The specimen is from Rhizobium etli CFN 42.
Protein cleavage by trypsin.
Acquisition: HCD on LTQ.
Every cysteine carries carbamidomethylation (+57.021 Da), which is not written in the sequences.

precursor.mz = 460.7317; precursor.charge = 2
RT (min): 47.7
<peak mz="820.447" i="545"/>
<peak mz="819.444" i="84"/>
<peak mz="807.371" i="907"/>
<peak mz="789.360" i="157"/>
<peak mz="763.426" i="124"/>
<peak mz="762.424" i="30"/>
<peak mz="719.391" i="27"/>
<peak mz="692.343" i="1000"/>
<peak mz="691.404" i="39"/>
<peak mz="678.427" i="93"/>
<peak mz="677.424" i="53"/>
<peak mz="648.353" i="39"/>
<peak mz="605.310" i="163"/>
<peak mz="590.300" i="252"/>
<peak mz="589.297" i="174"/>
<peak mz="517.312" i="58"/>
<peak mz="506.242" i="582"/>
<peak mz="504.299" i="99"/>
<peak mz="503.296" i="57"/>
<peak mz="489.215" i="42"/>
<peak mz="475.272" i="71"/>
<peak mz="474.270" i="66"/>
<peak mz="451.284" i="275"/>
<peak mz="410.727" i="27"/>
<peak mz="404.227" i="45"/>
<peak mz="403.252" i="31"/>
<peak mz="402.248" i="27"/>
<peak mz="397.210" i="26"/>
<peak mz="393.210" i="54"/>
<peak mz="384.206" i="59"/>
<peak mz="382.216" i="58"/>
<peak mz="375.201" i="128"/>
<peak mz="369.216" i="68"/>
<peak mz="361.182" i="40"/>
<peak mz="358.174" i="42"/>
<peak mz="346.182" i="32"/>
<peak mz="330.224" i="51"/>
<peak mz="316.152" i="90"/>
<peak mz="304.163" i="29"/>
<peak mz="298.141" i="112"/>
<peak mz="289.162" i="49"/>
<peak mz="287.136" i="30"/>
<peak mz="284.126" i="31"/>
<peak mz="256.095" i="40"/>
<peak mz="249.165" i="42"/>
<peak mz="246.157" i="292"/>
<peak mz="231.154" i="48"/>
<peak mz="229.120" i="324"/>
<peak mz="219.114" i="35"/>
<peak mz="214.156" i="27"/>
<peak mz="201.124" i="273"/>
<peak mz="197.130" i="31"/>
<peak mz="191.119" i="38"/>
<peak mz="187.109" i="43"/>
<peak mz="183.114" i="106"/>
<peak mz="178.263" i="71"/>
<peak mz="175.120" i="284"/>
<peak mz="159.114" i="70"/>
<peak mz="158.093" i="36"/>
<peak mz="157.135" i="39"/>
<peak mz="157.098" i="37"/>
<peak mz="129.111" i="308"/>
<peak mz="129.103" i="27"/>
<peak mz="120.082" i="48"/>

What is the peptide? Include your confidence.
IDSVMAER
Probability correct: 99%

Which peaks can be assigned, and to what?
175.120 y1; 304.163 y2; 375.201 y3; 506.242 y4; 605.310 y5; 692.343 y6; 807.371 y7; 229.120 b2; 316.152 b3; 158.093 y1-NH3; 287.136 y2-NH3; 358.174 y3-NH3; 489.215 y4-NH3; 789.360 y7-H2O; 298.141 b3-H2O; 397.210 b4-H2O; 201.124 a2; 159.114 SV-CO internal; 187.109 SV internal